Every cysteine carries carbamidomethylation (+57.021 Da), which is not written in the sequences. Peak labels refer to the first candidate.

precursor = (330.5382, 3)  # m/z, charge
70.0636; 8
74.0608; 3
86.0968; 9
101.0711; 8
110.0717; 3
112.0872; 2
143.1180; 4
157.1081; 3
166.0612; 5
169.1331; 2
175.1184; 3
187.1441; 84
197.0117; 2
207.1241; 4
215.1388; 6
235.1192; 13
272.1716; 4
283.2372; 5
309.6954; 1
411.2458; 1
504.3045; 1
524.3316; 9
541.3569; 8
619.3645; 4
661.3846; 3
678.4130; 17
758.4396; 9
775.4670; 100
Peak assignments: 70.06 -> immonium P, 74.06 -> a1, 86.10 -> immonium L/I, 110.07 -> immonium H, 112.09 -> immonium R-NH3, 157.11 -> y1-H2O, 175.12 -> y1, 187.14 -> a2, 207.12 -> int PH-CO, 215.14 -> b2, 235.12 -> int PH, 272.17 -> y2, 411.25 -> y3-NH3, 504.30 -> int PHLR, 524.33 -> y4-NH3, 541.36 -> y4, 661.38 -> y5-NH3, 678.41 -> y5, 758.44 -> y6-NH3, 775.47 -> y6
Possible identities:
* TIPHLRPR, probability 99%
Modifications: none
Matched intensity: 90%
Protein: asparagine--tRNA ligase (SMACR_05924, A0A8S8ZXM7)
Organism: Sordaria macrospora
Stretches of unproven order: T1-I2, L5-R6

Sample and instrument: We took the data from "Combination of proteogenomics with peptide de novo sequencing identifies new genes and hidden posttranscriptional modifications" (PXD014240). Origin (species): Sordaria macrospora. The sample: strain: R19027 (wild type); genotype: wild type; genome: PRJNA391581; material: mycelium; time: 7 days; medium: BMM liquid medium; method: trypsin digestion, pH 8. Cleavage enzyme: trypsin.